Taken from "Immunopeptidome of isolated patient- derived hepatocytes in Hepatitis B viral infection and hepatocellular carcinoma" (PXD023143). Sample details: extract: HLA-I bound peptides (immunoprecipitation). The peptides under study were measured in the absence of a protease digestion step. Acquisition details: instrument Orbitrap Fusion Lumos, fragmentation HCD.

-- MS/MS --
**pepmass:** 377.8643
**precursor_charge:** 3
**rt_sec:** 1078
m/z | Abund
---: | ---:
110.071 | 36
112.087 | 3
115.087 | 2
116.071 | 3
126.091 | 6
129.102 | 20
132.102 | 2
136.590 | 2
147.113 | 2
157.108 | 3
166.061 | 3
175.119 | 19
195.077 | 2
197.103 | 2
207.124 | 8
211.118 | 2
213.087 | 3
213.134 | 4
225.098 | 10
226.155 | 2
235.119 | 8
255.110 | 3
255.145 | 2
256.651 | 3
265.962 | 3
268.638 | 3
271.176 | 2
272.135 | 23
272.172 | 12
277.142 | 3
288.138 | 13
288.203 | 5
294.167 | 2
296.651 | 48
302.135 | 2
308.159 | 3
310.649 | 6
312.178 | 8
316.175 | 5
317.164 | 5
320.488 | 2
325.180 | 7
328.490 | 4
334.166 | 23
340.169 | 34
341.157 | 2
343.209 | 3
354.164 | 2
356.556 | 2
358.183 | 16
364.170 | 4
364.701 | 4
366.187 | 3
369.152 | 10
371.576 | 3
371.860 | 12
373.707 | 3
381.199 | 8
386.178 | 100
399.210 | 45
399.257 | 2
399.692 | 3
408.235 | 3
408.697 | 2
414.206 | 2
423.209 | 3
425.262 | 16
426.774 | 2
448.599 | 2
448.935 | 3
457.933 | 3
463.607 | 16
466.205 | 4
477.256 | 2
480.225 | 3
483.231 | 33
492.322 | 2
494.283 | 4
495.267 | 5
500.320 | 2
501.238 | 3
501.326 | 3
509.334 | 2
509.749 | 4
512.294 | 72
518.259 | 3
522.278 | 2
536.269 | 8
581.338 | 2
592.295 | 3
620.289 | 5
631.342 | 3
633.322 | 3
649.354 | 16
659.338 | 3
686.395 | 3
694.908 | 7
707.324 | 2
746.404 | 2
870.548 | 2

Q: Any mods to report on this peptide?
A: The answer is no.

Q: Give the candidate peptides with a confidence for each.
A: RDNPHSHRI
Chance of being right: 99%

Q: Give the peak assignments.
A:
mz,ion
132.102,y1 +I
288.203,y2 +R
425.262,y3 +H
213.134,y3^2+
512.294,y4 +S
256.651,y4^2+
649.354,y5 +H
325.180,y5^2+
746.404,y6 +P
373.707,y6^2+
272.135,b2 +RD
386.178,b3 +N
483.231,b4 +P
620.289,b5 +H
310.649,b5^2+
707.324,b6 +S
354.164,b6^2+
271.176,y2-NH3
408.235,y3-NH3
494.283,y4-H2O
495.267,y4-NH3
631.342,y5-H2O
316.175,y5-H2O^2+
364.701,y6-H2O^2+
255.110,b2-NH3
369.152,b3-NH3
466.205,b4-NH3
302.135,b5-NH3^2+
358.183,a3
592.295,a5
371.860,precursor-H2O^3+
197.103,int. HS-CO
207.124,int. PH-CO
225.098,int. HS
235.119,int. PH
294.167,int. HR
381.199,int. SHR
518.259,int. HSHR
110.071,immonium H
112.087,immonium R-NH3

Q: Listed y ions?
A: y1, y2, y3, y4, y5 and y6.

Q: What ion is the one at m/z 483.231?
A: Identity of m/z 483.231: b4 - the first 4 residues (RDNP), charge 1+.

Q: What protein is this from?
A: Laminin subunit beta-2 (LAMB2, P55268), residues 100 to 108.